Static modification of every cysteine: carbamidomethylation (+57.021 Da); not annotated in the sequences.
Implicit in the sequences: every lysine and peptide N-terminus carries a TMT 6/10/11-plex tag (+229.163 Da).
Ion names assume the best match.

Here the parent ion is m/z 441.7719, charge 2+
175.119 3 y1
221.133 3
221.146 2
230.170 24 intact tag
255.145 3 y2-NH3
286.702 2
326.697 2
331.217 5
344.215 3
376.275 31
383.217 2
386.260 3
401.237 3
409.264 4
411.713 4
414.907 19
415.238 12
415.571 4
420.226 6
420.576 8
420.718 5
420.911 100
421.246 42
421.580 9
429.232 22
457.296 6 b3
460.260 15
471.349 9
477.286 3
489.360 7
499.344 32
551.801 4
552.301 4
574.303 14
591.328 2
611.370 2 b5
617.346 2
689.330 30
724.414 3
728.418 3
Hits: {"GAVPGPR": 0.90}
PTMs: only the fixed ones
Theoretical neutral mass: 881.5286 Da
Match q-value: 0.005
Protein: Large ribosomal subunit protein uL3 (rplC, A0A6P1ZDV1)
Protein's organism: Oceanidesulfovibrio marinus

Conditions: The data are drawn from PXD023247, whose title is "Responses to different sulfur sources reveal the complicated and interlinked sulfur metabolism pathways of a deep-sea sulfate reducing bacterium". Sample species: Oceanidesulfovibrio marinus. Sample conditions: run type: fraction series; strain: CS1; material: cells. The digestion used trypsin. Acquisition: HCD on Q Exactive Plus.